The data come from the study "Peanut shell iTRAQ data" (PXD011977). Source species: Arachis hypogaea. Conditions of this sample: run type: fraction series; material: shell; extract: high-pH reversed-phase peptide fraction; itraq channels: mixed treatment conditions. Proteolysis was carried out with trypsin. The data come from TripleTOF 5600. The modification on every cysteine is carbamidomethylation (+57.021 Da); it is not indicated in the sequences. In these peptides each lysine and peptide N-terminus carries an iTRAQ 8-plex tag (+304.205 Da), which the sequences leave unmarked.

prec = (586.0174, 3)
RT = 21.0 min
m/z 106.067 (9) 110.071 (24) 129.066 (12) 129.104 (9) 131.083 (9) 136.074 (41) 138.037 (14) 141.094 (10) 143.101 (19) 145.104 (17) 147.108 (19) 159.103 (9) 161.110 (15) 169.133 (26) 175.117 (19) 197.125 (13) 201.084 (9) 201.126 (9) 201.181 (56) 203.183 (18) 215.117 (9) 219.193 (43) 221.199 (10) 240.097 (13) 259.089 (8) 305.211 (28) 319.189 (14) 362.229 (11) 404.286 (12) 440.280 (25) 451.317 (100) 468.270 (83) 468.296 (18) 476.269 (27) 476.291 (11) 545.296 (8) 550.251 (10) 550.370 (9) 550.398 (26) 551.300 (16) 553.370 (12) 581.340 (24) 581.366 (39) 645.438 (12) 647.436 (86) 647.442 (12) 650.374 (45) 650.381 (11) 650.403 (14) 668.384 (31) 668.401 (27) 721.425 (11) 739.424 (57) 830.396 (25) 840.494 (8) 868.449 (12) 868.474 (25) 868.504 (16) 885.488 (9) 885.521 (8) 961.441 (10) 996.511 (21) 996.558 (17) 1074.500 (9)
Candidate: YISAEQLPVK (confidence 99%)
Modified residues: only the fixed ones
Formula: C67[13C]14H134N18[15N]2O22
Mass error: -5.0 ppm
Intensity explained: 36%
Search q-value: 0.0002
From protein: Patellin-3 (Ahy_A03g012295, A0A445DT01)
Location: 403-412
Protein's organism: Arachis hypogaea
Observed mass: 1755.030 Da
Identified fragments: 451.317 [y1], 647.442 [y3], 468.270 [b1], 581.366 [b2], 668.384 [b3], 739.424 [b4], 868.474 [b5], 996.511 [b6], 650.381 [b3-H2O], 721.425 [b4-H2O], 440.280 [a1], 553.370 [a2], 136.074 [imm(Y)], 305.211 [whole tag]